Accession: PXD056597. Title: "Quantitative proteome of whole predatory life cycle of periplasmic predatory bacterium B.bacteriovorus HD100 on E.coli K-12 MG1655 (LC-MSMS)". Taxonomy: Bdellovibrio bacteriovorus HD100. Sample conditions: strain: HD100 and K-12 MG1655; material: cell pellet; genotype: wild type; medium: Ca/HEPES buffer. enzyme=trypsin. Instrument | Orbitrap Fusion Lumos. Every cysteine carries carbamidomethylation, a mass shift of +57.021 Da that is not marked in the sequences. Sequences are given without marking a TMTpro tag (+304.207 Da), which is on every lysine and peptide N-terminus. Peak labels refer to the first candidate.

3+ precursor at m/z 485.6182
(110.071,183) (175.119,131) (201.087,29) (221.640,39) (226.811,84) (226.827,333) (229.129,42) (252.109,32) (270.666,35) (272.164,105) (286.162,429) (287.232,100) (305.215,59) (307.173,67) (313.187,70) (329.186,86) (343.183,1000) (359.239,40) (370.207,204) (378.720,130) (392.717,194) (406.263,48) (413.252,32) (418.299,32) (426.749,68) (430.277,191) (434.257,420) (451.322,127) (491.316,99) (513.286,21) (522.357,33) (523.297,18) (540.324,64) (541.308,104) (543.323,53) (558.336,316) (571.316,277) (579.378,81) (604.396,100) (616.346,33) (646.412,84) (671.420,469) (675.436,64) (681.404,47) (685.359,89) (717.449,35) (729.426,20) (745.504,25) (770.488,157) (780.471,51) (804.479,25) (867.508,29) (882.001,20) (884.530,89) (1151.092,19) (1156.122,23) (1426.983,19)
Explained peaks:
m/z 175.119: y1 +R
m/z 359.239: y3 +IA
m/z 430.277: y4 +A
m/z 558.336: y5 +Q
m/z 671.420: y6 +L
m/z 770.488: y7 +V
m/z 884.530: y8 +N
m/z 434.257: b1 +E
m/z 571.316: b2 +H
m/z 286.162: b2^2
m/z 685.359: b3 +N
m/z 343.183: b3^2
m/z 392.717: b4^2 +V
m/z 513.286: b6^2 +LQ
m/z 229.129: y2-17
m/z 413.252: y4-17
m/z 541.308: y5-17
m/z 867.508: y8-17
m/z 406.263: a1
m/z 543.323: a2
m/z 252.109: internal HN
m/z 313.187: internal LQA
m/z 110.071: imm. H
m/z 305.215: intact tag
Rank 1: EHNVLQAIAR (confidence 99%)
Modifications: only the fixed ones; Mass error: +0.1 ppm; Explained intensity: 66%; Backbone bonds with an ion: 8 of 9; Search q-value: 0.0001; Protein match: Type I restriction enzyme endonuclease subunit (hsdR, Q6MH63); Residues: 701-710; Observed mass: 1453.833 Da